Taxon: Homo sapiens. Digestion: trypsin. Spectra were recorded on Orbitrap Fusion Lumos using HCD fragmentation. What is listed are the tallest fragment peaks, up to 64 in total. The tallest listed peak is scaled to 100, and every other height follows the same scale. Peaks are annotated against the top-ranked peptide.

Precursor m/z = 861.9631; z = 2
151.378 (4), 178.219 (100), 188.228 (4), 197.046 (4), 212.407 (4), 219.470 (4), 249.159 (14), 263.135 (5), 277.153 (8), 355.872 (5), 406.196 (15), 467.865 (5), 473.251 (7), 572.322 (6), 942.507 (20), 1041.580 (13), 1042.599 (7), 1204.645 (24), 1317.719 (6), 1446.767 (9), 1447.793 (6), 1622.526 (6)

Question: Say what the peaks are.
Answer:
y9: 1204.645
y7: 942.507
b3: 406.196
a2: 249.159
y8: 1041.580
y11: 1446.767
b2: 277.153
y4: 473.251
y10: 1317.719
y5: 572.322

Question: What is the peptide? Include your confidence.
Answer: YIEIYVQK(gg)VNPSR
Conf.: high, 99%

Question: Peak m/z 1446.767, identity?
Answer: You are looking at y11 at m/z 1446.767, which corresponds to the last 11 residues (EIYVQKVNPSR), charge 1+.

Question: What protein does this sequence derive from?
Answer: Clathrin heavy chain 2 (CLTCL1, P53675), residues 799 to 811; it is shared, with other genes numbering 1.

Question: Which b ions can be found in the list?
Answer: b2 and b3.